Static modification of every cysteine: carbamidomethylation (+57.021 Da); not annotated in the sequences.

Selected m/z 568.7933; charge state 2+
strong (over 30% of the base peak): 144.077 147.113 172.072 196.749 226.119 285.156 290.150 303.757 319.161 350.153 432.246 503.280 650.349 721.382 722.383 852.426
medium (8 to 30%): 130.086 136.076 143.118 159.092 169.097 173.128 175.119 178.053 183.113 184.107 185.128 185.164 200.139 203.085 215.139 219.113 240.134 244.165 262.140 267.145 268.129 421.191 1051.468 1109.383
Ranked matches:
#1 NGIMAFAIGN[Deamidated]K | very high, 99%
Modifications: deamidation on N10
Elemental formula: C50H81N13O15S
Calculated monoisotopic mass: 1135.5696 Da
Share of listed intensity explained: 63%
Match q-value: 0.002
Organism: Equus caballus
Annotated peaks:
mz,ion
130.086,y1-NH3
144.077,a2
147.113,y1
172.072,b2
185.128,AI internal
203.085,MA internal
219.113,AF internal
262.140,y2
267.145,b3-H2O
268.129,b3-NH3
285.156,b3
290.150,AFA internal
319.161,y3
350.153,MAF internal
421.191,MAFA internal
432.246,y4
503.280,y5
650.349,y6
721.382,y7
852.426,y8

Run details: The sample derives from Equus caballus. Sample details: material: dental pulp of cheek tooth; extract: guanidine hydrochloride extract. Digestion was done with trypsin. Instrument = Q Exactive HF.